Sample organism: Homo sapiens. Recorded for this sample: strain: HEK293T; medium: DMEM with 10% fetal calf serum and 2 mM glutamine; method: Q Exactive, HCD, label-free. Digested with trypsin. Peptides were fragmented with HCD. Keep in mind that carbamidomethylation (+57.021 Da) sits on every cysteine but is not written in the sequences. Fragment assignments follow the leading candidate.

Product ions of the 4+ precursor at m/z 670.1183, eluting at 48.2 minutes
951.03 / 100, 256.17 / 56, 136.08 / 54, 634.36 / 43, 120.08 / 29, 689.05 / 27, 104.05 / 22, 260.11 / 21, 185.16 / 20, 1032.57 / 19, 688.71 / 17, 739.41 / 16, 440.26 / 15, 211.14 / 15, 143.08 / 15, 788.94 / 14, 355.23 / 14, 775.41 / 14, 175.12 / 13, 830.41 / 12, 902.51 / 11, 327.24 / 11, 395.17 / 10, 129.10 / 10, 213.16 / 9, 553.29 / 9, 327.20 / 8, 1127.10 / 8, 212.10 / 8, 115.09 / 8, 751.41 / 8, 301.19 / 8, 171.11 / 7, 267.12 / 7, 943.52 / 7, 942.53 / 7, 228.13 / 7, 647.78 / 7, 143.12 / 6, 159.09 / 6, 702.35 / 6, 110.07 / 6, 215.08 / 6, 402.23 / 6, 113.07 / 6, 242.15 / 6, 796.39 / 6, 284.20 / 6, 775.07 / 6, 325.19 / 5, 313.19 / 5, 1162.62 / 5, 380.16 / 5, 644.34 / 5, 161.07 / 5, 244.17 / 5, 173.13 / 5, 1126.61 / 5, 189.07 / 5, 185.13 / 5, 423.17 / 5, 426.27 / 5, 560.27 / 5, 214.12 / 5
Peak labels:
y_17(2+) 951.03
b_3 256.17
immonium Y 136.08
y_17(3+) 634.36
y_18(3+)+i 689.05
immonium M 104.05
internal AGM 260.11
internal LV-28 185.16
y_18(2+) 1032.57
y_18(3+) 688.71
y_13(2+) 739.41
b_2 143.08
y_14(2+) 788.94
b_4 355.23
y_21(3+)+i 775.41
y_16(2+) 902.51
a_4 327.24
y_1-18 129.10
internal LV 213.16
internal NLV 327.20
internal PN 212.10
a_2 115.09
y_20(3+) 751.41
y_3 301.19
internal VA 171.11
internal NL 228.13
internal VA-28 143.12
immonium H 110.07
y_4 402.23
internal ALV 284.20
y_21(3+) 775.07
internal PNL 325.19
internal GM-28 161.07
y_2 244.17
internal GM 189.07
internal AL 185.13
internal AGMY 423.17
b_5 426.27
Possible peptides:
1. AALVAGMYPNLVHVDRENLVLTGPK | near certain
Formula: C120H197N33O34S
Theoretical neutral mass: 2676.4421 Da
Intensity explained: 74%
Bond coverage: 12 of 24
Order not shown by the fragments: G6-M7, N10-L11, H13-L21, P24-K25